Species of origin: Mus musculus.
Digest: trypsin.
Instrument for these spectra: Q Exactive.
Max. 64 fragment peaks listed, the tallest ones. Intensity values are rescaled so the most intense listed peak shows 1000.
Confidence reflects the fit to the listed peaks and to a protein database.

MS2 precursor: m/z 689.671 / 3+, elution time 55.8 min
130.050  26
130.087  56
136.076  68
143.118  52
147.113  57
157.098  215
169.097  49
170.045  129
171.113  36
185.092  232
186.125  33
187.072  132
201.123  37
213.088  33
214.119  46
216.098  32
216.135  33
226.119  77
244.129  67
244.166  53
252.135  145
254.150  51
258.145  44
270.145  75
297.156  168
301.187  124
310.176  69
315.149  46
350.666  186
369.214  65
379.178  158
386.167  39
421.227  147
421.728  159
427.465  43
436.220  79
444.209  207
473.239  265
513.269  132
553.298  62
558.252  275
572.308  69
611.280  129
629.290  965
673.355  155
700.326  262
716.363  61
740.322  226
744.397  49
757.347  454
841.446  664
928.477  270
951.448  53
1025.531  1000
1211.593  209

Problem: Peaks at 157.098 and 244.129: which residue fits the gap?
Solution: Spacing 87.031 -> serine (S), residue mass 87.032.

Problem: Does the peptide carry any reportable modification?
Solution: Yes, it carries carbamidomethylation on the N-terminus.

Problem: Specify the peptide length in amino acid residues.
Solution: It has 20 residues.

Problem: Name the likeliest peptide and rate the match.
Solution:
#1 [Carbamidomethyl]-VSAENAAGVGEPSPATVYYK (prob. 90%)

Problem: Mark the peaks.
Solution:
147.11 → y1+
310.18 → y2+
473.24 → y3+
572.31 → y4+
673.36 → y5+
744.40 → y6+
841.45 → y7+
421.23 → y7++
928.48 → y8+
1025.53 → y9+
513.27 → y9++
1211.59 → y11+
157.10 → b1+
244.13 → b2+
444.21 → b4+
558.25 → b5+
629.29 → b6+
700.33 → b7+
757.35 → b8+
130.09 → y1-NH3+
226.12 → b2-H2O+
297.16 → b3-H2O+
611.28 → b6-H2O+
740.32 → b8-NH3+
216.14 → a2+
169.10 → int. PA
185.09 → int. PS
187.07 → int. GE
201.12 → int. TV
214.12 → int. GVG
252.14 → int. PAT-H2O
270.15 → int. PAT
369.21 → int. PATV
386.17 → int. AENA
553.30 → int. PSPATV
136.08 → Imm-Y
421.73 → y7++ M+1